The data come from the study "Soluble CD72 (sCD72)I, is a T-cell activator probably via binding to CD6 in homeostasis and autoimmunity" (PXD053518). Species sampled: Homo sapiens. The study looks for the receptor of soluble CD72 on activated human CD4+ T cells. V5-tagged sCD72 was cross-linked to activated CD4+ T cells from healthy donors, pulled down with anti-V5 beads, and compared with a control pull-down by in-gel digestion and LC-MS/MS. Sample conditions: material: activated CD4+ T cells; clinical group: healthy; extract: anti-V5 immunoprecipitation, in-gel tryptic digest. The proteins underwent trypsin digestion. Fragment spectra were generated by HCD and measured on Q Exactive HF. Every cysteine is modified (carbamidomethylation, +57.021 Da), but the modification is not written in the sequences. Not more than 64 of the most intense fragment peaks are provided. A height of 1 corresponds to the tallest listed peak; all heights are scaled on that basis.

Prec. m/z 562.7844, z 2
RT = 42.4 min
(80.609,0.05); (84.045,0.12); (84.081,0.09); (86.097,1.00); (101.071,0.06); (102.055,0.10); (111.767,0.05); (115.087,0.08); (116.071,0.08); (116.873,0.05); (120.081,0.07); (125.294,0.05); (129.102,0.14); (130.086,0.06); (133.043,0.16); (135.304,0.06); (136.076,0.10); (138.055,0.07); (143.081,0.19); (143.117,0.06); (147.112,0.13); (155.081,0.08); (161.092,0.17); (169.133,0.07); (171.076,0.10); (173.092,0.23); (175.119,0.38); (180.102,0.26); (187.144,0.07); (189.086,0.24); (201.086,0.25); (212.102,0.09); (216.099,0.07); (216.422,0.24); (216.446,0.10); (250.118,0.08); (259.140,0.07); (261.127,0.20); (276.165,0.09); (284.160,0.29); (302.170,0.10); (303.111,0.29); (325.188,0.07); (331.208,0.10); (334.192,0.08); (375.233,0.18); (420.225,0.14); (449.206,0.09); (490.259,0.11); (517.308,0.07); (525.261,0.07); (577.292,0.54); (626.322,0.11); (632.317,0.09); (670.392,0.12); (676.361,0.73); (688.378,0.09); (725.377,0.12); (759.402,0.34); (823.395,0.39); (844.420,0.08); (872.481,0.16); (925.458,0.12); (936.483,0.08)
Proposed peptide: STLM[Oxidation]VSDVTR
P(correct): 99%
Mods: oxidation on M4
Monoisotopic mass: 1123.5543 Da
Intensity explained: 52%
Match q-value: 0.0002
From protein: E3 ubiquitin-protein ligase RNF213 (RNF213, Q63HN8)
Residues: 3448-3457
Species: Homo sapiens
Measured neutral mass: 1123.554 Da
Residues whose order the peaks leave open: S1-T2
Matched peaks:
(80.609,0.05) unknown; (84.045,0.12) unknown; (84.081,0.09) unknown; (86.097,1.00) imm L/I; (101.071,0.06) unknown; (102.055,0.10) unknown; (111.767,0.05) unknown; (115.087,0.08) unknown; (116.071,0.08) unknown; (116.873,0.05) unknown; (120.081,0.07) unknown; (125.294,0.05) unknown; (129.102,0.14) unknown; (130.086,0.06) unknown; (133.043,0.16) unknown; (135.304,0.06) unknown; (136.076,0.10) unknown; (138.055,0.07) unknown; (143.081,0.19) unknown; (143.117,0.06) unknown; (147.112,0.13) unknown; (155.081,0.08) unknown; (161.092,0.17) a2; (169.133,0.07) unknown; (171.076,0.10) b2-H2O; (173.092,0.23) unknown; (175.119,0.38) y1; (180.102,0.26) unknown; (187.144,0.07) unknown; (189.086,0.24) b2; (201.086,0.25) unknown; (212.102,0.09) unknown; (216.099,0.07) unknown; (216.422,0.24) unknown; (216.446,0.10) unknown; (250.118,0.08) unknown; (259.140,0.07) y2-NH3; (261.127,0.20) internal-LM[Oxidation]; (276.165,0.09) y2; (284.160,0.29) b3-H2O; (302.170,0.10) b3; (303.111,0.29) unknown; (325.188,0.07) unknown; (331.208,0.10) unknown; (334.192,0.08) unknown; (375.233,0.18) y3; (420.225,0.14) unknown; (449.206,0.09) b4; (490.259,0.11) y4; (517.308,0.07) unknown; (525.261,0.07) unknown; (577.292,0.54) y5; (626.322,0.11) unknown; (632.317,0.09) unknown; (670.392,0.12) unknown; (676.361,0.73) y6; (688.378,0.09) unknown; (725.377,0.12) unknown; (759.402,0.34) y7-CH4SO; (823.395,0.39) y7; (844.420,0.08) unknown; (872.481,0.16) y8-CH4SO; (925.458,0.12) unknown; (936.483,0.08) y8